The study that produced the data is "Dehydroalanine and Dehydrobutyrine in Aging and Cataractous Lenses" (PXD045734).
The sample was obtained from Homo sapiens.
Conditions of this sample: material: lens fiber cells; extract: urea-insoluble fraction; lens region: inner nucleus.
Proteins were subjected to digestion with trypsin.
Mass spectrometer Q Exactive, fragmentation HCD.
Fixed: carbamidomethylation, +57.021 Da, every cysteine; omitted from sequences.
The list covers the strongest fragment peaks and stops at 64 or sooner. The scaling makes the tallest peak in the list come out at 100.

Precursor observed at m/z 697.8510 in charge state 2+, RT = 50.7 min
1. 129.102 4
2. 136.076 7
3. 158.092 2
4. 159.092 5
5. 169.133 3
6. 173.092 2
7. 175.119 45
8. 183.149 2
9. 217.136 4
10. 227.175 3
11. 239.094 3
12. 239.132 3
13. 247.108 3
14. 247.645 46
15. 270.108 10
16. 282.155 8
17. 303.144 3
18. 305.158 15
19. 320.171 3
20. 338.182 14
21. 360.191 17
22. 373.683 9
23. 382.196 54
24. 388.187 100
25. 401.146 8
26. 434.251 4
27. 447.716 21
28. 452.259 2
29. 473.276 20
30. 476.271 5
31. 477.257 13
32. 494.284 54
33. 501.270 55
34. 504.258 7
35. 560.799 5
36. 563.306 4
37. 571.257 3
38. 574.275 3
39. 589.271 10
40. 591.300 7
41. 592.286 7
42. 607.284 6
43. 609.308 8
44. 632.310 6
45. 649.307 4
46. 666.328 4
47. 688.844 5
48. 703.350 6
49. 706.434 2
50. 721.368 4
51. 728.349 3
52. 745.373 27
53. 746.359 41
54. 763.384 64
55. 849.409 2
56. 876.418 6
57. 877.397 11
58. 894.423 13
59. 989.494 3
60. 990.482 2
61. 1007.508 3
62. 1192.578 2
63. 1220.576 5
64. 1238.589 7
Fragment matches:
b3 388.187
y6 763.384
b4 501.270
y3 494.284
y6^2+ 382.196
y1 175.119
y6-17 746.359
y6-18 745.373
y7^2+ 447.716
a4 473.276
a3 360.191
y7 894.423
y3-17 477.257
y7-17 877.397
int(PGD) 270.108
int(PGDYR) 589.271
y6-17^2+ 373.683
y4 609.308
int(MPGD) 401.146
Imm-Y 136.076
y8^2+ 504.258
y4-18 591.300
y4-17 592.286
y7-18 876.418
b5 632.310
y9^2+ 560.799
precursor-18^2+ 688.844
y3-18 476.271
b10 1220.576
y5 666.328
y5-17 649.307
int(YR) 320.171
a2 247.108
y8 1007.508
y8-18 989.494
int(LL) 227.175
y8-17 990.482
y1-17 158.092
a10 1192.578
Best match: [Gln->pyro-Glu]-QYLLMPGDYRR [confident]
Mods: cyclisation to pyroglutamate on the N-terminus; Formula: C63H95N17O17S; Precursor error: +4.4 ppm; Taxon: Homo sapiens; Order taken from the database: Q1-Y2, Y9-R10